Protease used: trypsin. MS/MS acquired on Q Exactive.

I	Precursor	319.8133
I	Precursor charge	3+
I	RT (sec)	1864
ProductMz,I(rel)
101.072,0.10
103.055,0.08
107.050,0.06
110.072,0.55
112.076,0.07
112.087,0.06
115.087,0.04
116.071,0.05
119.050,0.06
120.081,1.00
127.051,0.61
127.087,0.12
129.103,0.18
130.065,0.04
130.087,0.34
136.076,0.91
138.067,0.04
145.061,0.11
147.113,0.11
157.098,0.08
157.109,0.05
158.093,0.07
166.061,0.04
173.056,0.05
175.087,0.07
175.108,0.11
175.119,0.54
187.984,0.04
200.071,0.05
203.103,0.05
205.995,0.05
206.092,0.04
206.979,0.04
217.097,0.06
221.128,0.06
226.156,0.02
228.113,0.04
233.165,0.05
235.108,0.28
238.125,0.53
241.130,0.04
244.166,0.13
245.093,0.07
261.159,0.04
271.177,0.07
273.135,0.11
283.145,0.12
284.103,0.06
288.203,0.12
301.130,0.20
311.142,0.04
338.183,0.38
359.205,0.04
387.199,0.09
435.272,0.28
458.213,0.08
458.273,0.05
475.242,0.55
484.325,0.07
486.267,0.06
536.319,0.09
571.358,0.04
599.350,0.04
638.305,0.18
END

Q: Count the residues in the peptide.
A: 7 residues long.

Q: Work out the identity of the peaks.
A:
  175.119 y1 +R
  338.183 y2 +Y
  475.242 y3 +H
  238.125 y3++
  638.305 y4 +Y
  173.056 b2 +GD
  157.109 y1-H2O
  158.093 y1-NH3
  458.213 y3-NH3
  311.142 y4-NH3++
  145.061 a2
  273.135 int(YH-CO)
  301.130 int(YH)
  110.072 immonium H
  112.087 immonium R-NH3
  120.081 immonium F
  136.076 immonium Y

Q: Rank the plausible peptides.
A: GDFYHYR, confident, 98%

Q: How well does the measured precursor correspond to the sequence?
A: The expected m/z is 319.8120, making the error +4.2 ppm.

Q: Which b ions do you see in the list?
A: b2.

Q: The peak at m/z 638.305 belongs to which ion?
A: m/z 638.305 is assigned as y4, that is, the last 4 residues (YHYR), charge 1+.

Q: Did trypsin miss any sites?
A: Zero.